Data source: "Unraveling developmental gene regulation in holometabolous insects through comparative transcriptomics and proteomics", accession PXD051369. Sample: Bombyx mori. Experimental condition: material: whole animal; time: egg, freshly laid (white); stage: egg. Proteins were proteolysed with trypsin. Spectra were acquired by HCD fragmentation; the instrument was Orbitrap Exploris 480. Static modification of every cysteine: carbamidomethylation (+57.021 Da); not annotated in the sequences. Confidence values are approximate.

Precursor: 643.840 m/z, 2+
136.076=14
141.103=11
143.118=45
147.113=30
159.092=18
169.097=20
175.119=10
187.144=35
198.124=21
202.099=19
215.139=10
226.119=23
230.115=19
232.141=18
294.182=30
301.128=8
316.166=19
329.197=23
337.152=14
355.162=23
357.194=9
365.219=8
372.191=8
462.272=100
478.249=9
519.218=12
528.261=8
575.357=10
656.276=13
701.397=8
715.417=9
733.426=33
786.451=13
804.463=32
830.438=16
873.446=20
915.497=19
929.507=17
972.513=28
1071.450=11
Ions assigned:
* 147.113 = y1
* 294.182 = y2
* 365.219 = y3
* 462.272 = y4
* 575.357 = y5
* 733.426 = y7
* 804.463 = y8
* 355.162 = b4
* 715.417 = y7-H2O
* 786.451 = y8-H2O
* 915.497 = y9-NH3
* 337.152 = b4-H2O
* 226.119 = a3
* 141.103 = int(PA-CO)
* 169.097 = int(PA)
* 187.144 = int(TL-CO)
* 215.139 = int(TL)
* 230.115 = int(TQ)
* 316.166 = int(PAF)
ID: D[Dehydrated]GVTQAGTLPAFK, weak; or DGVT[Dehydrated]QAGTLPAFK, very weak
The site of the modification is ambiguous.
Measured neutral mass: 1285.665 Da